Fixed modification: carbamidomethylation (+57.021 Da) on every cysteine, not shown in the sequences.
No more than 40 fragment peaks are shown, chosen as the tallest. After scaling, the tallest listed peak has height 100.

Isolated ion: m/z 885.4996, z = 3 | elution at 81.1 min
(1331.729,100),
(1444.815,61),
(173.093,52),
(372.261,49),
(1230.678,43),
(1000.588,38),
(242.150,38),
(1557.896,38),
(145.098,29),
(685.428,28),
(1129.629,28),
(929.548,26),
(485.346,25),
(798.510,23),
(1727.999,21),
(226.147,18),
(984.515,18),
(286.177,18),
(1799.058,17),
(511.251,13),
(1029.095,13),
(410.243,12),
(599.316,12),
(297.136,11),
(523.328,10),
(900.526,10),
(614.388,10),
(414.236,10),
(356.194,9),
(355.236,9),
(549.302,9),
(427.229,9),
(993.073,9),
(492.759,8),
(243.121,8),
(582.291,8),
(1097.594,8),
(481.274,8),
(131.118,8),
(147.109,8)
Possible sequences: {"TALQNAASVAGLLITTEAMIAELPKK": "99%"}
Precursor error: +1.7 ppm
Share of listed intensity explained: 84%
Backbone bonds with an ion: 19 of 25
Protein: Chaperonin GroEL (groEL, P0CB35)
Residues: 502-527
Protein's organism: Brucella abortus
Labelled peaks:
372.261	y(3)
485.346	y(4)
614.388	y(5)
685.428	y(6)
798.510	y(7)
929.548	y(8)
1000.588	y(9)
1129.629	y(10)
1230.678	y(11)
1331.729	y(12)
1444.815	y(13)
1557.896	y(14)
1727.999	y(16)
993.073	y(19)++
173.093	b(2)
286.177	b(3)
414.236	b(4)
599.316	b(6)
984.515	b(11)
1097.594	b(12)
355.236	y(3)-NH3
511.251	b(5)-NH3
582.291	b(6)-NH3
145.098	a(2)
242.150	int. LQ
356.194	int. LQN
427.229	int. ALQN

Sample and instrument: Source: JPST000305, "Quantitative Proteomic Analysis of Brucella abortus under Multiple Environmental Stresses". Organism: Brucella abortus. Recorded for this sample: strain: 104-M; material: cells. Digestion was done with trypsin. MS instrument: Q Exactive.